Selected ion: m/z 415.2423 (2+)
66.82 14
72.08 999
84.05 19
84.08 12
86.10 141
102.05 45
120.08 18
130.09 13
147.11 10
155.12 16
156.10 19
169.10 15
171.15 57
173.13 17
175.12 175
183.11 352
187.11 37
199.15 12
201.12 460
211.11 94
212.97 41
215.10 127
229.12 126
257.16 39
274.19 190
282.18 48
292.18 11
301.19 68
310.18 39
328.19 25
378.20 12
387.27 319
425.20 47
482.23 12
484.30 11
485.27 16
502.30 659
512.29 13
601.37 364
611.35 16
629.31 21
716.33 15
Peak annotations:
72.08 imm. V
84.05 imm. E-H2O
86.10 imm. L/I
102.05 a1
171.15 int(VV-CO)
175.12 y1
187.11 int(VD-CO)
199.15 int(VV)
201.12 a2
211.11 b2-H2O
215.10 int(VD)
229.12 b2
257.16 y2-NH3
274.19 y2
292.18 y5-H2O++
301.19 y5++
310.18 b3-H2O
328.19 b3
387.27 y3
425.20 b4-H2O
485.27 y4-NH3
502.30 y4
601.37 y5
Putative peptide: EVVDIVR [0.99]
Modifications: none; Chemical formula: C36H64N10O12; Calculated mass: 828.4705 Da; Bond coverage: 5 of 6; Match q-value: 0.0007; Taxon: Bos taurus

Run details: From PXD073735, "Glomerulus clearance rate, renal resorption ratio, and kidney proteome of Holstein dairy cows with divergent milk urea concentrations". Source species: Bos taurus. Recorded for this sample: strain: German Holstein; material: kidney cortex and medulla; medium: total mixed ration, 15% crude protein. Digestion protease: trypsin. Mass spectrometer used: Q Exactive HF.